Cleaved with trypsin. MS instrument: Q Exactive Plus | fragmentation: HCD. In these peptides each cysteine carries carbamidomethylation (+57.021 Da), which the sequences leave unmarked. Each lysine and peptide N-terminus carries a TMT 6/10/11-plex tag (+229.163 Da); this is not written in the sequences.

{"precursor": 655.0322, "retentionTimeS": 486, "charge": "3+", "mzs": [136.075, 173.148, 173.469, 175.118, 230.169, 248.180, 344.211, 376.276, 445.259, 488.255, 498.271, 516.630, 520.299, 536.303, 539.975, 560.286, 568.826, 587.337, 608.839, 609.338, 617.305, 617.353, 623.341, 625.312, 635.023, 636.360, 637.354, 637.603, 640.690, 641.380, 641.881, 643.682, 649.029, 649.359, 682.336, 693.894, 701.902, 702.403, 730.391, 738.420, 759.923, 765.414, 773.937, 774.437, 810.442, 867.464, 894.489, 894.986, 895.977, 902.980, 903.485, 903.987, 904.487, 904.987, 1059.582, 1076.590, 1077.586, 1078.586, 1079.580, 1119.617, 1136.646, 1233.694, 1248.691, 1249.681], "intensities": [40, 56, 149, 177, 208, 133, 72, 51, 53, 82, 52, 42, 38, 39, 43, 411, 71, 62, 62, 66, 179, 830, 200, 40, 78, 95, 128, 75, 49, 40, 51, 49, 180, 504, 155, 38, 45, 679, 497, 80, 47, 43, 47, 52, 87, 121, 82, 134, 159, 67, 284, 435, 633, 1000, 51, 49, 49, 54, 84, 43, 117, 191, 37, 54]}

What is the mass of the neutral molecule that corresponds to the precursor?
1962.075 Da, from (m/z − 1.00728) × 3.

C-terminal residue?
Arginine [R].

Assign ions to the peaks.
175.118 y1 +R | 488.255 y5 | 625.312 y6 +H | 682.336 y7 +G | 520.299 y8^2+ +K | 1136.646 y9 +P | 568.826 y9^2+ | 1233.694 y10 +P | 617.353 y10^2+ | 702.403 y12^2+ +GL | 759.923 y13^2+ +D | 810.442 y14^2+ +T | 344.211 b1 +N | 445.259 b2 +T | 560.286 b3 +D | 617.305 b4 +G | 730.391 b5 +L | 641.380 b8^2+ +PPK | 738.420 b10^2+ +GH | 773.937 b11^2+ +A | 894.986 b14^2+ +AGN | 1119.617 y9-NH3 | 608.839 y10-NH3^2+ | 693.894 y12-NH3^2+ | 649.029 p-H2O^3+ | 649.359 p-NH3^3+ | 230.169 intact tag | 609.338 y10-NH3^2+ iso1 | 641.881 b8^2+ iso1 | 774.437 b11^2+ iso1

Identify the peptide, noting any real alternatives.
NTDGLPPKGHAAGNR (0.99)